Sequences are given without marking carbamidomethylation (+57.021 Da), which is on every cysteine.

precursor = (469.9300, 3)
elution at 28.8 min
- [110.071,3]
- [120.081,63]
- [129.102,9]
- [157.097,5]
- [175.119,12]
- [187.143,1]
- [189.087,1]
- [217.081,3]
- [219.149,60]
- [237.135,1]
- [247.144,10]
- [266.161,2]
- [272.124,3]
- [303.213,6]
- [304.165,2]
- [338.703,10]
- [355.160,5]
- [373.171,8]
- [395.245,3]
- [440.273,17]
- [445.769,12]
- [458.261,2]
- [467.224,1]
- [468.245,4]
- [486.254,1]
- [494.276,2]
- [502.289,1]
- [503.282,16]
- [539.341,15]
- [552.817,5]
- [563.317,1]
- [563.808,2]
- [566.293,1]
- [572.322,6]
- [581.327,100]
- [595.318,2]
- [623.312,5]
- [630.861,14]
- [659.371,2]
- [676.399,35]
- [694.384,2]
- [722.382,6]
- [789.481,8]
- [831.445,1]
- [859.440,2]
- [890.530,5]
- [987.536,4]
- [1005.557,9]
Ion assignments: 175.119 = y_1, 303.213 = y_2, 440.273 = y_3, 539.341 = y_4, 676.399 = y_5, 338.703 = y_5++, 789.481 = y_6, 395.245 = y_6++, 890.530 = y_7, 445.769 = y_7++, 1005.557 = y_8, 503.282 = y_8++, 552.817 = y_9++, 581.327 = y_10++, 630.861 = y_11++, 247.144 = b_2, 304.165 = b_3, 659.371 = y_5-NH3, 494.276 = y_8-H2O++, 572.322 = y_10-H2O++, 219.149 = a_2, 129.102 = int. VG-CO, 157.097 = int. VG, 189.087 = int. DT-CO, 217.081 = int. DT, 237.135 = int. HV, 266.161 = int. HK, 272.124 = int. GVD, 373.171 = int. GVDT, 467.224 = int. DTIH, 502.289 = int. HVHK, 110.071 = immonium H, 120.081 = immonium F
Sequences that fit:
* FVGVDTIHVHKR - probable
Calculated mass: 1406.7783 Da; Precursor mass error: -7.2 ppm; Backbone bonds with an ion: 11 of 11; Protein: Chymotrypsin-C (CTRC, Q99895); Location: 101-112; Protein's organism: Homo sapiens

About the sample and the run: Species of origin: Homo sapiens. Precursors were fragmented using HCD.